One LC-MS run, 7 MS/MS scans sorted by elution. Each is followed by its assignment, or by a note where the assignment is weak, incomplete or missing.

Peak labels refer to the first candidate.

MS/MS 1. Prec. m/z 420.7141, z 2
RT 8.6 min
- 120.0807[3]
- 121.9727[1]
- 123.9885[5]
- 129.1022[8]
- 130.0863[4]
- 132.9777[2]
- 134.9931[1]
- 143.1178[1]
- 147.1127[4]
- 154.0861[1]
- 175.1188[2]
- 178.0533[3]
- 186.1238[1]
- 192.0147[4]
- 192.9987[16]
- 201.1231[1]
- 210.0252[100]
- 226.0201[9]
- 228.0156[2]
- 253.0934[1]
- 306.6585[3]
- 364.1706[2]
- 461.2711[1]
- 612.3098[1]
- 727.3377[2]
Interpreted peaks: 147.1127 [y1 +K]; 612.3098 [y5]; 306.6585 [y5++]; 727.3377 [y6 +D]; 364.1706 [y6++]; 129.1022 [y1-H2O]; 130.0863 [y1-NH3]; 201.1231 [a2]
Suggested sequence: LDHDNVK, 65%

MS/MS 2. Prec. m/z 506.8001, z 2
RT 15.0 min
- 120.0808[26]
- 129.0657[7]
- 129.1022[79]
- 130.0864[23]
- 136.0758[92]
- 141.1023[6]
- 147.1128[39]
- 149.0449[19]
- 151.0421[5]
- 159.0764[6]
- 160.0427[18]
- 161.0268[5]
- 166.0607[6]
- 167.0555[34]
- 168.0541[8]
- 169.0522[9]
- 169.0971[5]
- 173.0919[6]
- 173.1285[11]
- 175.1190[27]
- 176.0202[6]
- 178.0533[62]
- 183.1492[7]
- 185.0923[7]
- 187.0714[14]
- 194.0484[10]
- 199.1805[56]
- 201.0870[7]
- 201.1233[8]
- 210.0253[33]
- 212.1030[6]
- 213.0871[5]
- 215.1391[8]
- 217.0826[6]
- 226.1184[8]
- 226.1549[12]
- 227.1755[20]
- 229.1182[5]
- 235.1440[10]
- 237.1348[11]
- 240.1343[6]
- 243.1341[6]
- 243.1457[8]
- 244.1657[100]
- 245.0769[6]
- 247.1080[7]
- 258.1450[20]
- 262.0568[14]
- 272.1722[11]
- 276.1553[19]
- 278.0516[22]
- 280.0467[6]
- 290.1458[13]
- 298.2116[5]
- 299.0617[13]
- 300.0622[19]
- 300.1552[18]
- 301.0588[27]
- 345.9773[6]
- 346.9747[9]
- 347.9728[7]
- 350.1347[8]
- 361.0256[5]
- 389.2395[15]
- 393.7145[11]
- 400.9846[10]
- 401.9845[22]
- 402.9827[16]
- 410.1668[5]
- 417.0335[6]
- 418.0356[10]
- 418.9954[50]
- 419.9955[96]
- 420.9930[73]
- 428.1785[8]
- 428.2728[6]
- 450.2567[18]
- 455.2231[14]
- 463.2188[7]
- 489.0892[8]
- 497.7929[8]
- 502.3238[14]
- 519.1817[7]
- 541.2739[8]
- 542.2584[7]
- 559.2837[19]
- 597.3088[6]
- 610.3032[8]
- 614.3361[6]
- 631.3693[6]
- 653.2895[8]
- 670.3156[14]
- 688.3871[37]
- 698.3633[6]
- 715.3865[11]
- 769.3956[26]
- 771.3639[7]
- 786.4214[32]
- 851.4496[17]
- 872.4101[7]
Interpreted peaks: 175.1190 [y1 +R]; 272.1722 [y2 +P]; 428.2728 [y3 +R]; 614.3361 [y5 +GE]; 715.3865 [y6 +T]; 786.4214 [y7 +A]; 393.7145 [y7++]; 450.2567 [y8++ +I]; 227.1755 [b2 +LI]; 298.2116 [b3 +A]; 597.3088 [y5-NH3]; 698.3633 [y6-NH3]; 769.3956 [y7-NH3]; 199.1805 [a2]; 497.7929 [precursor-H2O++]
Suggested sequence: LIATGERPR, 90%
Molecular formula: C43H77N15O13 | Bonds covered: 7 of 8 | Organism: Homo sapiens | Termini: one end was not made by the enzyme

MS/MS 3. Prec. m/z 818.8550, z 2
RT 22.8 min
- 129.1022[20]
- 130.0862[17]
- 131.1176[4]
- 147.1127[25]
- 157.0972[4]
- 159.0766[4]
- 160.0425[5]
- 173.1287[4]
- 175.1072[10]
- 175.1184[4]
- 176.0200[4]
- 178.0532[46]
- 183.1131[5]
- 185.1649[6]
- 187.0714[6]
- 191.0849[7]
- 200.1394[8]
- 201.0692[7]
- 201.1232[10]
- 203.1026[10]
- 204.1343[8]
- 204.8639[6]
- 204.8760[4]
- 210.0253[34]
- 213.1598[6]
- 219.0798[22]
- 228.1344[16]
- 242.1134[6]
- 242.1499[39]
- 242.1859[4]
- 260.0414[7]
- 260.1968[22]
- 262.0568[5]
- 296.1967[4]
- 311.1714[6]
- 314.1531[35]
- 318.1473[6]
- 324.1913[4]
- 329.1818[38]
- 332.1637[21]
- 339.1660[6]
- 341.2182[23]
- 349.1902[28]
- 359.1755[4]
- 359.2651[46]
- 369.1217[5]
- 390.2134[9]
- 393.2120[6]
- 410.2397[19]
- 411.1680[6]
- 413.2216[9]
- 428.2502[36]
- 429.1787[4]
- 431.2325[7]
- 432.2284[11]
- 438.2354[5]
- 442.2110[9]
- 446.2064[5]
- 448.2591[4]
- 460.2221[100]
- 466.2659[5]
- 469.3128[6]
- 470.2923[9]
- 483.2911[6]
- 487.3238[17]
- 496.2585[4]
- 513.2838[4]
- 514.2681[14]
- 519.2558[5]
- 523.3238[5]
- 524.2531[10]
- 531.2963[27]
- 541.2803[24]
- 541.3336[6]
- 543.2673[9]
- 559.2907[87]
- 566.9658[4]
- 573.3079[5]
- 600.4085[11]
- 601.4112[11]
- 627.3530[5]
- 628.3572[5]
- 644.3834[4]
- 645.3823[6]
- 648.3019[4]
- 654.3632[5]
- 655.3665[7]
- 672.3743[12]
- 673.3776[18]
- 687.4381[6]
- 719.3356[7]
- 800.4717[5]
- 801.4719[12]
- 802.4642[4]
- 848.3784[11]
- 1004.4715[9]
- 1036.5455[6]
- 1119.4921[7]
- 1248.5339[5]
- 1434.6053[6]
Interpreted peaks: 147.1127 [y1 +K]; 204.1343 [y2 +G]; 390.2134 [y3 +W]; 519.2558 [y4 +E]; 648.3019 [y5 +E]; 719.3356 [y6 +A]; 848.3784 [y7 +E]; 1004.4715 [y9 +GV]; 1119.4921 [y10 +N[+0.9840]]; 1248.5339 [y11 +E]; 1434.6053 [y13 +GE]; 203.1026 [b2 +TT]; 129.1022 [y1-H2O]; 130.0862 [y1-NH3]; 242.1134 [b3-H2O]; 175.1072 [a2]
Suggested sequence: TTGEEN[+0.9840]GVEAEEWGK, 90%
Molecular formula: C68H101N17O30 | Bonds covered: 11 of 14 | Organism: Homo sapiens

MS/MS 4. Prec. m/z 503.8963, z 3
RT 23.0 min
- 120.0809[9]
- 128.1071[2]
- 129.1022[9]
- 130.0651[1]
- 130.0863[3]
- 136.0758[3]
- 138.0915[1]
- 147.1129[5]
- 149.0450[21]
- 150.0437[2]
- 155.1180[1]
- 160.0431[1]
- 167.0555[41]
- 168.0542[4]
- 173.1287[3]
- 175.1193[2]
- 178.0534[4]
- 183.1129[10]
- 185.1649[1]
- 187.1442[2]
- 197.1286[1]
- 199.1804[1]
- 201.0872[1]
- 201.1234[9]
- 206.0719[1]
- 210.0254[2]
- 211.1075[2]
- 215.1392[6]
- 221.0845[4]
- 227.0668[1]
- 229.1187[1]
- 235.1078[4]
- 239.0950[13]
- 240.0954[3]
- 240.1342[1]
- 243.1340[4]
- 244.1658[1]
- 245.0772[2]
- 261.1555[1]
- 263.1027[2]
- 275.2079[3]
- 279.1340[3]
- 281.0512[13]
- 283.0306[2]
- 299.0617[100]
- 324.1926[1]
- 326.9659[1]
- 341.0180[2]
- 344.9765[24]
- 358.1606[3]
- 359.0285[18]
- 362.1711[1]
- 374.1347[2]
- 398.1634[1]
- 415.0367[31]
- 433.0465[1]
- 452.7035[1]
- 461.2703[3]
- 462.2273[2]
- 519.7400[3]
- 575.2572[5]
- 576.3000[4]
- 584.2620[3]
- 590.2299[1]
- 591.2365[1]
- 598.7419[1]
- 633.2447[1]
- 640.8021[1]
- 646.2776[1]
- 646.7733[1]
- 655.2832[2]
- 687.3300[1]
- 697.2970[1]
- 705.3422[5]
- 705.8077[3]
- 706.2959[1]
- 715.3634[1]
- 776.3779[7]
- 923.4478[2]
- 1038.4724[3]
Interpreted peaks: 147.1129 [y1 +K]; 261.1555 [y2 +N]; 715.3634 [y6]; 598.7419 [y10++]; 655.2832 [y11++ +L]; 705.8077 [y12++ +T]; 201.1234 [b2 +VT]; 129.1022 [y1-H2O]; 130.0863 [y1-NH3]; 590.2299 [y10-NH3++]; 646.2776 [y11-H2O++]; 646.7733 [y11-NH3++]; 697.2970 [y12-NH3++]; 183.1129 [b2-H2O]; 173.1287 [a2]
Suggested sequence: VTLAEQDPDELNK + a calcium ion in place of two protons (+37.947 Da) (site open), 40%

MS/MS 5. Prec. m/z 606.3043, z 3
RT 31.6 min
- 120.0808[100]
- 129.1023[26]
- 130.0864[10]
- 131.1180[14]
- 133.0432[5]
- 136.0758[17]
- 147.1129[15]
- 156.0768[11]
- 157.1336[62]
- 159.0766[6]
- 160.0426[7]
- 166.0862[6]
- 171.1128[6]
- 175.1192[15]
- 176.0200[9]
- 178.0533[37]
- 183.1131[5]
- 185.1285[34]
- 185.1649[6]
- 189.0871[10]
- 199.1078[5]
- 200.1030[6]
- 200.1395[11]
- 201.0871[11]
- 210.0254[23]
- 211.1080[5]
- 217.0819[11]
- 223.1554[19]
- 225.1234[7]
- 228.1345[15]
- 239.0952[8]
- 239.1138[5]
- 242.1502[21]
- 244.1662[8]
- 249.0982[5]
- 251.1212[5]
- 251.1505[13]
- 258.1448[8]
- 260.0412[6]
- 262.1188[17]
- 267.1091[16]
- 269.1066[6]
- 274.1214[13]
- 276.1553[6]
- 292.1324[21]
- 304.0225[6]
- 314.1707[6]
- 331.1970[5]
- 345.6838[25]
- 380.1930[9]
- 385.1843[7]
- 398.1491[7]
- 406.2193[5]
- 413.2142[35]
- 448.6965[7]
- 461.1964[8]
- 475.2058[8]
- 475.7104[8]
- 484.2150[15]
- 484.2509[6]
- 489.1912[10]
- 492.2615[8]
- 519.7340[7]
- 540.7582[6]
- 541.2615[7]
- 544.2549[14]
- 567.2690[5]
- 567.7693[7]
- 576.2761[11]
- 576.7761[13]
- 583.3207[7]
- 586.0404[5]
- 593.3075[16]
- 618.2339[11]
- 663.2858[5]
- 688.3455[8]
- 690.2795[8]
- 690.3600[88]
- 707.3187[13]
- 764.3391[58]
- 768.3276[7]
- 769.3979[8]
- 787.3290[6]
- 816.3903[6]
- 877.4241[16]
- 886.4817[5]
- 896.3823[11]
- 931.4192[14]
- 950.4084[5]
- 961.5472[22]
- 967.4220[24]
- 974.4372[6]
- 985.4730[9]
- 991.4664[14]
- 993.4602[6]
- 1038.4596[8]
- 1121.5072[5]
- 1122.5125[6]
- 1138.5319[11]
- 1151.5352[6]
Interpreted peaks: 175.1192 [y1 +R]; 492.2615 [y4 +CLT]; 593.3075 [y5 +T]; 690.3600 [y6 +P]; 345.6838 [y6++]; 886.4817 [y8 +PV]; 242.1502 [b2 +LQ]; 816.3903 [b7]; 931.4192 [b8 +D]; 576.2761 [y5-NH3]; 225.1234 [b2-NH3]
Suggested sequence: LQMEKGEDPVPTCLTR, 90%
Molecular formula: C76H129N21O26S2 | Bonds covered: 7 of 15

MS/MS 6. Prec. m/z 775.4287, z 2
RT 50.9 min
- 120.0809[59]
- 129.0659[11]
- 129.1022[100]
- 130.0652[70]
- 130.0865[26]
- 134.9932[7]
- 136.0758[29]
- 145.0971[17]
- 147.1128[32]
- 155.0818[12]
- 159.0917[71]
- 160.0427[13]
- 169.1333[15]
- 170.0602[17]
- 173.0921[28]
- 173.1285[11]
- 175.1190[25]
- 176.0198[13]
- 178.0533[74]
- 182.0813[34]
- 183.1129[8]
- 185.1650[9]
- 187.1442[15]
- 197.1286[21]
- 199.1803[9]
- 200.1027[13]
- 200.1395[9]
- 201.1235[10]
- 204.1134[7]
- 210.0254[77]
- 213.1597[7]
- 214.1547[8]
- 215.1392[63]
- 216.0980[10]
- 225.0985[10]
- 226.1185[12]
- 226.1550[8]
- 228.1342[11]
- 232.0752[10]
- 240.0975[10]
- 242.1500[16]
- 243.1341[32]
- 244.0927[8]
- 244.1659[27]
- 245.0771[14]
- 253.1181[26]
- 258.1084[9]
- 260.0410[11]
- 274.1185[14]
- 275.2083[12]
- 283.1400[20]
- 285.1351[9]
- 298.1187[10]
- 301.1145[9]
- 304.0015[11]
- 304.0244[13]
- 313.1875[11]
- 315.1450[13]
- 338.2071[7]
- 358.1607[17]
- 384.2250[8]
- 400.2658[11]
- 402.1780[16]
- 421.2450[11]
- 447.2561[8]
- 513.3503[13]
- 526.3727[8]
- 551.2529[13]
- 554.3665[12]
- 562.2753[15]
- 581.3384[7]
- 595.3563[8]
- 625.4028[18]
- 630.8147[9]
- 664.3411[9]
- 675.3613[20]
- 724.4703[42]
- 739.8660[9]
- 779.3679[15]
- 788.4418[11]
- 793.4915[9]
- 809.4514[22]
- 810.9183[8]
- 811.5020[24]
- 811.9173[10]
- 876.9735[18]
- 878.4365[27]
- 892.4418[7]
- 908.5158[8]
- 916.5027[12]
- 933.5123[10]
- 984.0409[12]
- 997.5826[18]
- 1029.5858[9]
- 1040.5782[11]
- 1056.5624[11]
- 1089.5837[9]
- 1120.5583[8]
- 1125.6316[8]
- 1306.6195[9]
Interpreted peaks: 182.0813 [y1 +Y]; 253.1181 [y2 +A]; 554.3665 [b5]; 625.4028 [b6 +A]; 724.4703 [b7 +V]; 811.5020 [b8 +S]; 997.5826 [b9 +W]; 1125.6316 [b10 +Q]; 793.4915 [b8-H2O]; 526.3727 [a5]; 136.0758 [immonium Y]; 159.0917 [immonium W]
Suggested sequence: KIAQLAVSWQATAY, 90%
Molecular formula: C72H112N18O20 | Bonds covered: 8 of 13 | Organism: Homo sapiens | Termini: one end was not made by the enzyme

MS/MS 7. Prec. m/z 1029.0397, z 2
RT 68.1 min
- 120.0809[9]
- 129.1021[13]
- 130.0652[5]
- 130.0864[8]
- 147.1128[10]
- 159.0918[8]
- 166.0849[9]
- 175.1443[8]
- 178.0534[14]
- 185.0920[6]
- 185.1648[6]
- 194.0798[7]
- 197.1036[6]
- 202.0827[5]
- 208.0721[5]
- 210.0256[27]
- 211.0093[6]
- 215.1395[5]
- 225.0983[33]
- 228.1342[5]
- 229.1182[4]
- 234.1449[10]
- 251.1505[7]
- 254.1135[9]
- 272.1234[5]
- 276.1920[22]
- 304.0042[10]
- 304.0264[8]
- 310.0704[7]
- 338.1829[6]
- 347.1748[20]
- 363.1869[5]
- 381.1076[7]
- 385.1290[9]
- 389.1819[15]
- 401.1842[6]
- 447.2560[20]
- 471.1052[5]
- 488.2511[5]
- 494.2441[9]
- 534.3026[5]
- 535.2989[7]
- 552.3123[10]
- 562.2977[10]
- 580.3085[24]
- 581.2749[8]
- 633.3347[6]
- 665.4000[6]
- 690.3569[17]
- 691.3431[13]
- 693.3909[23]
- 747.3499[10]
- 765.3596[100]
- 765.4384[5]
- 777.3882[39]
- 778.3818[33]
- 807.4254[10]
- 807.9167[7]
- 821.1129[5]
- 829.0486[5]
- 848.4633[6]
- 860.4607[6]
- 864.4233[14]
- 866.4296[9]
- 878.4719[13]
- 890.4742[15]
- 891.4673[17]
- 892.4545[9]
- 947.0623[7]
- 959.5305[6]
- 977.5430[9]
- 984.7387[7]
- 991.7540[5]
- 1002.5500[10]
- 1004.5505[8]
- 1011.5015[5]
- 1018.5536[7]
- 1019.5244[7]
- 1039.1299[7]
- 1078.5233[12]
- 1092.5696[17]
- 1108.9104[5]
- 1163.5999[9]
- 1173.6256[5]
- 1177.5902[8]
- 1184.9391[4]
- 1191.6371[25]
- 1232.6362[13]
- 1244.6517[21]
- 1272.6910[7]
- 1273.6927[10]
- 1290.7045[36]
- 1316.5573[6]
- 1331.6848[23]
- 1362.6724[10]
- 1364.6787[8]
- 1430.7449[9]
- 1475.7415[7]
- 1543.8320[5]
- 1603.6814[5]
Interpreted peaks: 147.1128 [y1 +K]; 1364.6787 [y13]; 807.9167 [y15++ +HL]; 580.3085 [b5]; 693.3909 [b6 +L]; 807.4254 [b7 +N]; 878.4719 [b8 +A]; 977.5430 [b9 +V]; 1092.5696 [b10 +D]; 1191.6371 [b11 +V]; 1290.7045 [b12 +V]; 129.1021 [y1-H2O]; 130.0864 [y1-NH3]; 1232.6362 [y12-H2O]; 562.2977 [b5-H2O]; 860.4607 [b8-H2O]; 959.5305 [b9-H2O]; 1173.6256 [b11-H2O]; 1272.6910 [b12-H2O]; 1273.6927 [b12-NH3]; 215.1395 [a2]; 552.3123 [a5]; 665.4000 [a6]; 254.1135 [int(PSS-H2O)]; 272.1234 [int(PSS)]; 338.1829 [int(SLH)]; 120.0809 [immonium F]
Suggested sequence: EISLHLNAVDVVPSSFCVK, 99%
Molecular formula: C92H149N23O28S | Bonds covered: 10 of 18 | Organism: Homo sapiens

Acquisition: Sample organism: Homo sapiens. The sample: material: oocyte (single cell); time: metaphase II; treatment: in vivo maturation. enzyme=trypsin. Peptides were fragmented with HCD and the spectra were recorded on Q Exactive HF.